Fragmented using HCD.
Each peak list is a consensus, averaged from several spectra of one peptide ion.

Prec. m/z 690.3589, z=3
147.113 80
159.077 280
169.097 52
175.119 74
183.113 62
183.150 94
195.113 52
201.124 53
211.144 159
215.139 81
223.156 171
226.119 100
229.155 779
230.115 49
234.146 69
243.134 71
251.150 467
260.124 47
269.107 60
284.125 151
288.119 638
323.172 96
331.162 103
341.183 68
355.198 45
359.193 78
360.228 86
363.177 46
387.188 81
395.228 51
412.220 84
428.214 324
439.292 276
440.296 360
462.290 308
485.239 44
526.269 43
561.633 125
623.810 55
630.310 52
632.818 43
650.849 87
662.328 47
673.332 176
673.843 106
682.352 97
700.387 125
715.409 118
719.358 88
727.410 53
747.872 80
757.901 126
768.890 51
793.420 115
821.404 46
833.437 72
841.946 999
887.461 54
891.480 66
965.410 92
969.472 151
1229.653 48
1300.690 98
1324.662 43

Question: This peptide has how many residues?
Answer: A total of 20 residues.

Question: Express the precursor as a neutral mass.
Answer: Mass (neutral) 2068.055 Da, computed as (m/z − 1.00728) × 3.

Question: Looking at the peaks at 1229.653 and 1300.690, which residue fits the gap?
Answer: Spacing 71.037 -> alanine (A), residue mass 71.037.

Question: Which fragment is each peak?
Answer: 147.11 y1 | 360.23 y3 | 1229.65 y11 | 1300.69 y12 | 650.85 y12++ | 700.39 y13++ | 757.90 y14++ | 793.42 y15++ | 841.95 y16++ | 891.48 y17++ | 159.08 b2 | 288.12 b3 | 387.19 b4 | 229.16 y2-NH3 | 833.44 y16-NH3++ | 260.12 a3 | 359.19 a4 | 169.10 internal PA | 183.11 internal SL-H2O | 201.12 internal SL | 284.13 internal PAD

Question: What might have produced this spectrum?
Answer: TGEVPADVAAQARQSLDNVK
Assignment confidence: near certain

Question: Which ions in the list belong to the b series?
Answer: b2, b3 and b4.

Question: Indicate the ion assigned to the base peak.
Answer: m/z 841.946 is due to y16++, that is, the last 16 residues (PADVAAQARQSLDNVK), charge 2+.

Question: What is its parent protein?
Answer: 2-iminobutanoate/2-iminopropanoate deaminase (ridA, P0AF93), residues 39 to 58.

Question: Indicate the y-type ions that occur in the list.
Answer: y1, y3, y11, y12, y13, y14, y15, y16 and y17.